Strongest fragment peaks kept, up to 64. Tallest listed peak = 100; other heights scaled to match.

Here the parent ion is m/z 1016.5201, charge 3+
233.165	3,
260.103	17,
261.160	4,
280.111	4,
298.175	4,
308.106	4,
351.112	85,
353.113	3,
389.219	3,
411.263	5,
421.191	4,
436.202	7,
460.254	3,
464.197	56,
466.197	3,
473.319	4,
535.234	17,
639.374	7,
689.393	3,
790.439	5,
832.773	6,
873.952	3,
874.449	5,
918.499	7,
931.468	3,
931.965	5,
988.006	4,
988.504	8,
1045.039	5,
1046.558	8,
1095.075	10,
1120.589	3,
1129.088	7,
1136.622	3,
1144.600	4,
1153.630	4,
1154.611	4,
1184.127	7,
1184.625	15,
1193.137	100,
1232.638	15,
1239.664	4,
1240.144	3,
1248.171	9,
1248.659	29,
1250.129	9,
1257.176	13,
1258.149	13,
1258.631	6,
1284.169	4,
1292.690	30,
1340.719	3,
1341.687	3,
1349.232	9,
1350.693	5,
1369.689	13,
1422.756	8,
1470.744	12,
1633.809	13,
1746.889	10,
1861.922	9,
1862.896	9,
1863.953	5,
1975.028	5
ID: [+43.0058]-C[+57.0215]FLAQPVTLLDIYTHWQQTSELGRK [99%]
Monoisotopic mass: 3046.5335 Da
Precursor mass error: +1.6 ppm
Protein's organism: Homo sapiens
Residues whose order the peaks leave open: T8-L9, S20-E21, L22-K25
Peak labels: 233.165 [int(FL-28)], 261.160 [int(FL)], 298.175 [int(PVT)], 351.112 [b2], 411.263 [int(PVTL)], 436.202 [a3], 460.254 [int(FLAQ)], 464.197 [b3], 473.319 [y4], 535.234 [b4], 639.374 [int(PVTLLD)], 689.393 [y6], 790.439 [y7], 873.952 [y14^2+], 874.449 [y14^2+ isotope], 918.499 [y8], 931.468 [y15^2+], 931.965 [y15^2+ isotope], 988.006 [y16^2+], 988.504 [y16^2+ isotope], 1046.558 [y9], 1095.075 [y18^2+], 1144.600 [y19^2+], 1184.127 [y20-18^2+], 1184.625 [y20-17^2+], 1193.137 [y20^2+], 1232.638 [y10], 1248.659 [y21-17^2+], 1284.169 [y22-17^2+], 1292.690 [y22^2+], 1340.719 [y23-17^2+], 1349.232 [y23^2+], 1369.689 [y11], 1422.756 [y24^2+], 1470.744 [y12], 1633.809 [y13], 1746.889 [y14], 1861.922 [y15]

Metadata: The sample was obtained from Homo sapiens. Sample conditions: strain: U2OS; treatment: hydroxyurea; time: 2 h; extract: His10-SUMO-2 conjugate purification (denaturing). Proteins were subjected to digestion with trypsin. Fragmentation by HCD.